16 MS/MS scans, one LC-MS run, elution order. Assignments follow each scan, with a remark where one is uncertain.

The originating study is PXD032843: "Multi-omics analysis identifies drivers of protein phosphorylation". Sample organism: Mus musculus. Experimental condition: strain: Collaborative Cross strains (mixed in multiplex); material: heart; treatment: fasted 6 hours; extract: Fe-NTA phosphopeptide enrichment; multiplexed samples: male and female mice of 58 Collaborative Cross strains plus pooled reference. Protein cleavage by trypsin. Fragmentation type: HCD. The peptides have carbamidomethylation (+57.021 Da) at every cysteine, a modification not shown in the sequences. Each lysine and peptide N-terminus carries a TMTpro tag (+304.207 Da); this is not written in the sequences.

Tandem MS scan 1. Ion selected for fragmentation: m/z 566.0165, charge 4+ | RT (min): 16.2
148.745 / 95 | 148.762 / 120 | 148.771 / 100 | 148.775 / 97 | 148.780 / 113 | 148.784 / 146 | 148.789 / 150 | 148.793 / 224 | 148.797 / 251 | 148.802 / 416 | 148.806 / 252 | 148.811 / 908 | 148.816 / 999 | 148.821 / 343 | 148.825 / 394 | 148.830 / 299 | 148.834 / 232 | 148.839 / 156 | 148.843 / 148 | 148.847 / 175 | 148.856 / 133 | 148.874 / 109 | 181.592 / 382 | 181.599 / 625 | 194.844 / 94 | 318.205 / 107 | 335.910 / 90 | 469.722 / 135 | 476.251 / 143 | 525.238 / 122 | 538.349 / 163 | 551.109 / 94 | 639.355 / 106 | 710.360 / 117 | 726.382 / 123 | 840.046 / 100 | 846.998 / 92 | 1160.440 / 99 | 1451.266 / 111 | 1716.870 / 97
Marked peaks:
mz,ion
538.349,y(2) +SK
318.205,y(3)++ +P
525.238,b(6)++
710.360,y(10)-H2O++
639.355,b(3)-H2O
726.382,b(4)-H3PO4
476.251,b(6)-H3PO4++
Hits:
- QSHS[Phospho]PQPSS[Phospho]PEPSK, probability 45%
- QS[Phospho]HSPQPSS[Phospho]PEPSK, probability 30%
- QSHS[Phospho]PQPS[Phospho]SPEPSK, probability 10%
- QS[Phospho]HSPQPS[Phospho]SPEPSK, probability 5%
Same sequence; the site is what is uncertain.
Organism: Mus musculus; Precursor neutral mass: 2260.037 Da

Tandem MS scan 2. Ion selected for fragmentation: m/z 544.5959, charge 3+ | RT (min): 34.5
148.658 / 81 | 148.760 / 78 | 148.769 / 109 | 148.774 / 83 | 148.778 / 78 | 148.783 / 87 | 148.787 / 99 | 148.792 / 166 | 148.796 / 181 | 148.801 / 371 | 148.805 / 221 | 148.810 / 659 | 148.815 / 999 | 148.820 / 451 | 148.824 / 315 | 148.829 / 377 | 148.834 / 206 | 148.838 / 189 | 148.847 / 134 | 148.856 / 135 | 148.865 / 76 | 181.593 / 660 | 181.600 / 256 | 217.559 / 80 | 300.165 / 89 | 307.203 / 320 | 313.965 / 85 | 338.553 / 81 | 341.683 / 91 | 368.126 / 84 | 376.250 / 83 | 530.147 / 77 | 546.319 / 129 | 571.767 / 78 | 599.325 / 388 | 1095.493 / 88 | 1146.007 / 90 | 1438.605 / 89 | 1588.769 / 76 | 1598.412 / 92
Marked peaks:
mz,ion
599.325,y(5)
300.165,y(5)++
376.250,b(1) +A
546.319,b(3)-H3PO4
Hits:
- AST[Phospho]IEM[Oxidation]PQQAR, probability 45%
- AS[Phospho]TIEM[Oxidation]PQQAR, probability 45%
Same sequence; the site is what is uncertain.
Organism: Mus musculus; Precursor neutral mass: 1630.766 Da

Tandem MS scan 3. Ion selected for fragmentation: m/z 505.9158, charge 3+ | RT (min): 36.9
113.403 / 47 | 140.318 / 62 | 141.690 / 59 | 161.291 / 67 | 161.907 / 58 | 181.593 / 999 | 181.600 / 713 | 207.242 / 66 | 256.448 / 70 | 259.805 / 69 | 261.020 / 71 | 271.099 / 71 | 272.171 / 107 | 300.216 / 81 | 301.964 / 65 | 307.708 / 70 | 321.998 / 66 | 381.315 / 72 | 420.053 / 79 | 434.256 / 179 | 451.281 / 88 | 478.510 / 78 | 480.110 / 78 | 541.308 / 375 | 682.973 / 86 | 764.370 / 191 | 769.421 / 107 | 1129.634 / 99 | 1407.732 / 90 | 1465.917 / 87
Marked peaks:
mz,ion
272.171,y(2) +PR
434.256,b(1) +E
764.370,b(4) +QSD
541.308,y(5)-H3PO4
769.421,y(7)-H3PO4
Hits:
- EQSDISIS[Phospho]PR, probability 70%
- EQSDIS[Phospho]ISPR, probability 25%
Same sequence; the site is what is uncertain.
Organism: Mus musculus; Precursor neutral mass: 1514.726 Da

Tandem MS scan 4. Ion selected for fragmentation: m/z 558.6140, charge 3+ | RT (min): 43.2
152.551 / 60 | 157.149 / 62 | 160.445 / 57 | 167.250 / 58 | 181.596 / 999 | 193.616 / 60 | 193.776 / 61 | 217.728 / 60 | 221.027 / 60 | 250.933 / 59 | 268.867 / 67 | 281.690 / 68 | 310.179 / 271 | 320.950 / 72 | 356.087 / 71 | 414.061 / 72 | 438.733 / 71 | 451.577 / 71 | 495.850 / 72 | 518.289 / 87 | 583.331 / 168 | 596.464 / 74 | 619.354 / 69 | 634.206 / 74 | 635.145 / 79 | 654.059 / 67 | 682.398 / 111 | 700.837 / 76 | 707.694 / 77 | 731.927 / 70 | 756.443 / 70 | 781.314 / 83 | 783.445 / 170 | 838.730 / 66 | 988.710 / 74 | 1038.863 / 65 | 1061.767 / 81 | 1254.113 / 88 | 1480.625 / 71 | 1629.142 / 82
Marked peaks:
mz,ion
583.331,y(5)
682.398,y(6) +V
783.445,y(7) +T
518.289,b(3)-H3PO4
Hits:
- GSS[Phospho]FQTVSALHR, probability 50%
- GS[Phospho]SFQTVSALHR, probability 35%
Same sequence; the site is what is uncertain.
Precursor neutral mass: 1672.820 Da

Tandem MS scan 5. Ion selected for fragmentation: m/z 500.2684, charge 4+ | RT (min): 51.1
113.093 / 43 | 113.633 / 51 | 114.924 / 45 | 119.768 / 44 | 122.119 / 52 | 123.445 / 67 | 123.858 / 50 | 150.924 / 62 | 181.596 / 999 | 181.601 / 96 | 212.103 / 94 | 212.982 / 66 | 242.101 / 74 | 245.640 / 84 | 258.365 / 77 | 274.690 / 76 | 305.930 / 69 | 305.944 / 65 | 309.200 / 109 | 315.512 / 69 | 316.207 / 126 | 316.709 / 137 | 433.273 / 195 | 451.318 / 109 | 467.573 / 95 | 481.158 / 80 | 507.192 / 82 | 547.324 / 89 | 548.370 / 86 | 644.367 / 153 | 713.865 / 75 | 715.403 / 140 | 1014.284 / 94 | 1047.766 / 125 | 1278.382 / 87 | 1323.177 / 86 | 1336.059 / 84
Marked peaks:
mz,ion
451.318,y(1) +K
548.370,y(2) +P
274.690,y(2)++
433.273,b(2) +GA
644.367,b(4) +PN
715.403,b(5) +A
309.200,y(3)-H3PO4++
Hits:
- GAPNALAESPAS[Phospho]PK, probability 80%
- GAPNALAES[Phospho]PASPK, probability 10%
Same sequence; the site is what is uncertain.
Organism: Mus musculus; Precursor neutral mass: 1997.044 Da

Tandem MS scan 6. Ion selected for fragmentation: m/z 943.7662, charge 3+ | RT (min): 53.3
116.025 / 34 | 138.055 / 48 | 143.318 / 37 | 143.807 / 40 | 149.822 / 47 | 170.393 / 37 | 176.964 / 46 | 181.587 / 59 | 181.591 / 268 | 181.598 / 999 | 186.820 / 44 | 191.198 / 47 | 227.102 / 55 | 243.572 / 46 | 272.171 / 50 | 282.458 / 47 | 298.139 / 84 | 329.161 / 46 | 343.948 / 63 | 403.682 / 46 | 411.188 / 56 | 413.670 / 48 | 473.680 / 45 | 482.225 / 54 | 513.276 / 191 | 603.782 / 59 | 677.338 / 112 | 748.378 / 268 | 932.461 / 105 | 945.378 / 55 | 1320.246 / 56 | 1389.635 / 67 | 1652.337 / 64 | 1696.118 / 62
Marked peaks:
mz,ion
272.171,y(2) +PR
513.276,y(5) +GPS
677.338,b(3) +DQE
748.378,b(4) +A
932.461,b(6) +PS
1389.635,y(14)-H3PO4
298.139,int(EAP)
411.188,int(PSPE)
482.225,int(PSPEA)
Hits:
- DQEAPSPEALPSPGQES[Phospho]PDGPSPR, probability 65%
- DQEAPSPEALPS[Phospho]PGQESPDGPSPR, probability 25%
Same sequence; the site is what is uncertain.
Organism: Mus musculus; Precursor neutral mass: 2828.277 Da

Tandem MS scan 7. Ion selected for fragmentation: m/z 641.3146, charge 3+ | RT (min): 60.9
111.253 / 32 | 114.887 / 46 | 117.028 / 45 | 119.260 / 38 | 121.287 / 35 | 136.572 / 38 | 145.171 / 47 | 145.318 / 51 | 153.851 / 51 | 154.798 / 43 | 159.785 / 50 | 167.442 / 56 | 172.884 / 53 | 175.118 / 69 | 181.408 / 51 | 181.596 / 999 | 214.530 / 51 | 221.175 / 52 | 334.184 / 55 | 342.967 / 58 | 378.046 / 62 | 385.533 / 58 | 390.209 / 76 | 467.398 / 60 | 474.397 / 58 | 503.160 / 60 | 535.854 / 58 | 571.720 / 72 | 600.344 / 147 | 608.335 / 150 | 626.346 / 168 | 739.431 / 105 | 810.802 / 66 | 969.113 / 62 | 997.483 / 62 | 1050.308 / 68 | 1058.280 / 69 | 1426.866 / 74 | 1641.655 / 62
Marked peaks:
mz,ion
175.118,y(1) +R
390.209,y(3) +SQ
600.344,y(5) +PI
626.346,b(3) +SFS
739.431,b(4) +L
608.335,b(3)-H2O
Hits:
- SFSLASSGNS[Phospho]PISQR, probability 55%
- SFSLAS[Phospho]SGNSPISQR, probability 15%
- SFSLASS[Phospho]GNSPISQR, probability 15%
Same sequence; the site is what is uncertain.
Organism: Mus musculus; Precursor neutral mass: 1920.922 Da

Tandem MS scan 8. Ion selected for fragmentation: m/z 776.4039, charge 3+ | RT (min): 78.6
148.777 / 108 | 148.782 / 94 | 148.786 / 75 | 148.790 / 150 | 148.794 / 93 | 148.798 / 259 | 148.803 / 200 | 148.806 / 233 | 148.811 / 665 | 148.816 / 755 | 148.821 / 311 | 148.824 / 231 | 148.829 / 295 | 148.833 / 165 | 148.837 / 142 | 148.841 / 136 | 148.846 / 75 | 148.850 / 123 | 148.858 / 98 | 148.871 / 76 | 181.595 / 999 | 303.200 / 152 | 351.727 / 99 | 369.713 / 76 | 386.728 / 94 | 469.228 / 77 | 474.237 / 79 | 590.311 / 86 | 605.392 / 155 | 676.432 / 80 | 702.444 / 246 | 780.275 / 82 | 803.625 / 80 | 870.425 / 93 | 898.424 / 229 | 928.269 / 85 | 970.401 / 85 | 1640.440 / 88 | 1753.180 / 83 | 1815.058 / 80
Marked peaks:
mz,ion
605.392,y(3) +PGK
303.200,y(3)++
702.444,y(4) +P
351.727,y(4)++
898.424,b(5)
590.311,b(3)-H3PO4
870.425,a(5)
Hits:
- TDS[Phospho]PLPLEEASTPPGK, probability 85%
Precursor error: -2.4 ppm; Matched intensity: 14%; Organism: Mus musculus; Precursor neutral mass: 2326.190 Da

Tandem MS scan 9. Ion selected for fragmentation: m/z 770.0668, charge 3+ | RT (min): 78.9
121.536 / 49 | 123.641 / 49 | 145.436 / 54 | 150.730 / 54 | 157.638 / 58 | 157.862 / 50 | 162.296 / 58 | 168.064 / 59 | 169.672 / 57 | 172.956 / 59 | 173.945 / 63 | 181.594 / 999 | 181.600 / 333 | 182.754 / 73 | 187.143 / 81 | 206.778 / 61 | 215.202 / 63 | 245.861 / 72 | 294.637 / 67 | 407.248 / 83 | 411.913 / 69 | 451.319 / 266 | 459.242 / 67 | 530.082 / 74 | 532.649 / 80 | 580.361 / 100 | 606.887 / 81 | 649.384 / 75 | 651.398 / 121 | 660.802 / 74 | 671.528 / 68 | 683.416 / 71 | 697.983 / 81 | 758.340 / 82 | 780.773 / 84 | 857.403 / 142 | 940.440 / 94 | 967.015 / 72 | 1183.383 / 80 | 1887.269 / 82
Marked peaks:
mz,ion
451.319,y(1) +K
580.361,y(2) +E
651.398,y(3) +A
758.340,b(4)
857.403,b(5) +V
940.440,b(6)-H2O
Hits:
- ST[Phospho]QGVTLTDLQEAEK, probability 55%
- S[Phospho]TQGVTLTDLQEAEK, probability 35%
Same sequence; the site is what is uncertain.
Precursor neutral mass: 2307.179 Da

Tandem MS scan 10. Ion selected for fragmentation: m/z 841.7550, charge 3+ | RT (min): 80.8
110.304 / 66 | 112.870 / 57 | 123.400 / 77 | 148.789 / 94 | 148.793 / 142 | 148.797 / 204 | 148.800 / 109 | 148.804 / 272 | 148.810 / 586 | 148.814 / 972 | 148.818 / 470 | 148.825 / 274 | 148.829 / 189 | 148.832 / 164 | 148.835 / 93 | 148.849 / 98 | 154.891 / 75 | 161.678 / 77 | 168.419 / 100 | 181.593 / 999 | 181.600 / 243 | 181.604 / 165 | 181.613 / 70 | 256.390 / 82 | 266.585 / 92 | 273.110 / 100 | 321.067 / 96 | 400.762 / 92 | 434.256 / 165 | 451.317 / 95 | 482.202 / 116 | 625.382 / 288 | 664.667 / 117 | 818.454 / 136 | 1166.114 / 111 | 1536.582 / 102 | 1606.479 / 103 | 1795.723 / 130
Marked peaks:
mz,ion
451.317,y(1) +K
625.382,y(3) +SS
434.256,b(1) +E
818.454,b(5)
Hits:
- EVDGLLTSDPM[Oxidation]GS[Phospho]PVSSK, probability 40%
- EVDGLLTS[Phospho]DPM[Oxidation]GSPVSSK, probability 10%
- EVDGLLT[Phospho]SDPM[Oxidation]GSPVSSK, probability 5%
Same sequence; the site is what is uncertain.
Precursor neutral mass: 2522.243 Da

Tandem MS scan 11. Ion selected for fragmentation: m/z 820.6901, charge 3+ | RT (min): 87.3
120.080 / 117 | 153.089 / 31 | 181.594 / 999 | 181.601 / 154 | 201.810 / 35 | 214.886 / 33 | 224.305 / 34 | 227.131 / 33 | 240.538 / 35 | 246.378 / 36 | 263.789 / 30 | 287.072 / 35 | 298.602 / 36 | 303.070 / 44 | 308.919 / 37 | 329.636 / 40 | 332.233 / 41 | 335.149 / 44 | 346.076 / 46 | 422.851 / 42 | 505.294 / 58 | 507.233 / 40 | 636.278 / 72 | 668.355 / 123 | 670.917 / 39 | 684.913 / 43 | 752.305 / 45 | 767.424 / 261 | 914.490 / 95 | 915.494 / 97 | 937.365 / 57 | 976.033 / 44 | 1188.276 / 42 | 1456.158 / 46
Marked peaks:
mz,ion
335.149,y(2) +CR
507.233,y(4) +AT
636.278,y(5) +E
937.365,y(8) +GED
505.294,b(2) +AE
668.355,b(3) +Y
767.424,b(4) +V
914.490,b(5) +F
120.080,Imm-F
915.494,b(5) M+1
Hits:
- AEYVFIVDS[Phospho]DGEDEATCR, probability 90%
Precursor error: -1.6 ppm; Matched intensity: 33%; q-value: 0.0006; Organism: Mus musculus; Precursor neutral mass: 2459.048 Da

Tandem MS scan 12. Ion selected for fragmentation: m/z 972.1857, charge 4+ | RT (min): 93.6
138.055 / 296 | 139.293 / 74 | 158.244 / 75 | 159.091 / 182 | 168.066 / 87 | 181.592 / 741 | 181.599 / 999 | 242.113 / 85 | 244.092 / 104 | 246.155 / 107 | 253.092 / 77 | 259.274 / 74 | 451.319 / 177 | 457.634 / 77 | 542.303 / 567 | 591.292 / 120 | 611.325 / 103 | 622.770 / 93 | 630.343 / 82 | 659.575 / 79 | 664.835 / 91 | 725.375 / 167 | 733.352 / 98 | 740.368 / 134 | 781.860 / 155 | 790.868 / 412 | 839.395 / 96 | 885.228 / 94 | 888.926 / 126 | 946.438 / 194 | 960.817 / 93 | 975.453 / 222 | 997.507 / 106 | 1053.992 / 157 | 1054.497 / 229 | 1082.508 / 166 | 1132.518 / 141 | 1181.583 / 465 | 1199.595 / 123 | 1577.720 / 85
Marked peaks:
mz,ion
246.155,y(2) +AR
542.303,y(5) +PAQ
725.375,b(4)
1082.508,b(7) +ENN
1181.583,b(8) +V
733.352,b(10)++ +FH
790.868,b(11)++ +D
839.395,b(12)++ +P
888.926,b(13)++ +V
946.438,b(14)++ +D
611.325,y(6)-H3PO4
740.368,y(7)-H3PO4
997.507,y(10)-H3PO4
591.292,y(12)-H3PO4++
781.860,b(11)-H2O++
242.113,int(PSG)
244.092,int(EN)
253.092,int(HD)
159.091,Imm-W
Hits:
- SFADENNVFHDPVDGWQNETPSGSLES[Phospho]PAQAR, probability 80%
- SFADENNVFHDPVDGWQNET[Phospho]PSGSLESPAQAR, probability 10%
Same sequence; the site is what is uncertain.
Precursor neutral mass: 3884.714 Da

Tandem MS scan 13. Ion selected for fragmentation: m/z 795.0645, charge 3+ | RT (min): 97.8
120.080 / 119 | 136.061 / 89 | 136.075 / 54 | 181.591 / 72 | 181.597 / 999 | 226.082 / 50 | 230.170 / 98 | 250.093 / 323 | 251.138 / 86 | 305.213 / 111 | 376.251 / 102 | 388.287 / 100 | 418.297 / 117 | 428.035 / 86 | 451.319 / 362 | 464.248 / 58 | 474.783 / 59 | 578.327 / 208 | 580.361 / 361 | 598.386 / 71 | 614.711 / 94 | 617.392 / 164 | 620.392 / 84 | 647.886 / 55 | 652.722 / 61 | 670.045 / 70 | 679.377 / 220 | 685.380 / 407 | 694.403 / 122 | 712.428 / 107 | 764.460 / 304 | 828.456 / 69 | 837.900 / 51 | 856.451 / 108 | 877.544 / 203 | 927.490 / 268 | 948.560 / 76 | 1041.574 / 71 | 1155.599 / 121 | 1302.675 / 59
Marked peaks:
mz,ion
451.319,y(1) +K
580.361,y(2) +E
418.297,b(1) +L
837.900,b(11)++
305.213,whole tag
Hits:
- LWRSVTVDS[Phospho]MDEEK, probability 40%
- LWRS[Phospho]VTVDSMDEEK, probability 35%
- LWRSVT[Phospho]VDSMDEEK, probability 15%
Same sequence; the site is what is uncertain.
Organism: Mus musculus; Precursor neutral mass: 2382.172 Da

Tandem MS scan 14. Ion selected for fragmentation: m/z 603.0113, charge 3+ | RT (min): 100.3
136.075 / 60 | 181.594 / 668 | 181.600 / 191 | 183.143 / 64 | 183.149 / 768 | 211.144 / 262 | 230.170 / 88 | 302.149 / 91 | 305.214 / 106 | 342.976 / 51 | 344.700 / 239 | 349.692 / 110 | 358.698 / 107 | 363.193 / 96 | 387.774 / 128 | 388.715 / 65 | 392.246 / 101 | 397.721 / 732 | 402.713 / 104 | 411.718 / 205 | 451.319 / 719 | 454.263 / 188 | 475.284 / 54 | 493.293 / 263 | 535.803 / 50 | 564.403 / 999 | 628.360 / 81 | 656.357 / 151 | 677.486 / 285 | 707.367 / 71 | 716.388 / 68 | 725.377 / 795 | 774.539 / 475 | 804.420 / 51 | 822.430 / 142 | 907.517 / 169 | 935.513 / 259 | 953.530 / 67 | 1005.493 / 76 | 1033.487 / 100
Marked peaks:
mz,ion
451.319,y(1) +K
564.403,y(2) +L
677.486,y(3) +L
774.539,y(4) +P
387.774,y(4)++
392.246,b(1) +S
493.293,b(2) +T
656.357,b(3) +Y
1033.487,b(6) +S[Phospho]PL
475.284,b(2)-H2O
725.377,b(4)-H3PO4
822.430,b(5)-H3PO4
935.513,b(6)-H3PO4
628.360,a(3)
1005.493,a(6)
183.149,int(PL-CO)
211.144,int(PL)
136.075,Imm-Y
305.214,whole tag
Hits:
- STYS[Phospho]PLPLLK, probability 99%
Precursor error: -3.8 ppm; Matched intensity: 63%; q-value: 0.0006; Organism: Mus musculus; Precursor neutral mass: 1806.012 Da

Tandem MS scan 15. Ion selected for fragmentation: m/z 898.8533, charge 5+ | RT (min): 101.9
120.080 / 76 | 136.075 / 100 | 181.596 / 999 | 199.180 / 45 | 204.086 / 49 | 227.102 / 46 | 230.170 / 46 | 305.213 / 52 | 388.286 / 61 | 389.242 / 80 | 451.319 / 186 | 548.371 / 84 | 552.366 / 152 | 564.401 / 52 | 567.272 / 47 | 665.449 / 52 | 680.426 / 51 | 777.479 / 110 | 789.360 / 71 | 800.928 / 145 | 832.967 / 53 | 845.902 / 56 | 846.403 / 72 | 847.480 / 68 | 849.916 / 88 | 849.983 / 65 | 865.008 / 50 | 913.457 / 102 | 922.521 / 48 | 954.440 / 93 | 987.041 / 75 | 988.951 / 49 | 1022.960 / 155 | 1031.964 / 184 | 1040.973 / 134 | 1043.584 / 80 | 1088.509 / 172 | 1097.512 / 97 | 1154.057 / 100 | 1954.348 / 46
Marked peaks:
mz,ion
451.319,y(1) +K
552.366,y(2) +T
680.426,y(3) +Q
777.479,y(4) +P
389.242,y(4)++
913.457,b(6)
789.360,b(12)++
845.902,b(13)++ +L
1040.973,b(17)++
1097.512,b(18)++ +L
1154.057,b(19)++ +L
865.008,y(10)-H3PO4++
922.521,y(11)-H3PO4++
987.041,y(12)-H3PO4++
1043.584,y(13)-H3PO4++
1031.964,b(17)-H2O++
1088.509,b(18)-H2O++
136.075,Imm-Y
305.213,whole tag
846.403,b(13)++ M+1
Hits:
- TASAYDYGYSHGLTDSSLLLEDYSSKLS[Phospho]PQTK, probability 55%
- TASAYDYGYSHGLTDSSLLLEDYS[Phospho]SKLSPQTK, probability 20%
- TASAYDYGYSHGLTDSSLLLEDYSS[Phospho]KLSPQTK, probability 15%
Same sequence; the site is what is uncertain.
Organism: Mus musculus; Precursor neutral mass: 4489.230 Da

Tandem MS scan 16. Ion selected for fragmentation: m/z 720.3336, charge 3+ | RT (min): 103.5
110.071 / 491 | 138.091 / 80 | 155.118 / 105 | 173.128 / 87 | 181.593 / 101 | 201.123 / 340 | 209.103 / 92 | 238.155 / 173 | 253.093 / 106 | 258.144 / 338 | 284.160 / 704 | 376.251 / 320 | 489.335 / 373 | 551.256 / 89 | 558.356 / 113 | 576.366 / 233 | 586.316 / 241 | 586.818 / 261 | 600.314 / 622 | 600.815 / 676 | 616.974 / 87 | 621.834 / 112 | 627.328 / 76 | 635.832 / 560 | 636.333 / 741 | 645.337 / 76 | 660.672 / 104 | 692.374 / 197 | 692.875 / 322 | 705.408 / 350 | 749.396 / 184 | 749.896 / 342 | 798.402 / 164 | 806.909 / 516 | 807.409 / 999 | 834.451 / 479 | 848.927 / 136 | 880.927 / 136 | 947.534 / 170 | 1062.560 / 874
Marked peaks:
mz,ion
376.251,b(1) +A
489.335,b(2) +I
576.366,b(3) +S
705.408,b(4) +E
834.451,b(5) +E
947.534,b(6) +L
1062.560,b(7) +D
600.314,b(8)++ +H
635.832,b(9)++ +A
692.374,b(10)++ +L
749.396,b(11)++ +N
806.909,b(12)++ +D
201.123,y(2)-H3PO4
558.356,b(3)-H2O
798.402,b(12)-NH3++
209.103,int(HA)
253.093,int(DH)
110.071,Imm-H
600.815,b(8)++ M+1
636.333,b(9)++ M+1
692.875,b(10)++ M+1
807.409,b(12)++ M+1
Hits:
- AISEELDHALNDM[Oxidation]TS[Phospho]I, probability 85%
- AISEELDHALNDM[Oxidation]T[Phospho]SI, probability 15%
Same sequence; the site is what is uncertain.
Precursor error: -1.7 ppm; Matched intensity: 73%; Organism: Mus musculus; Precursor neutral mass: 2157.979 Da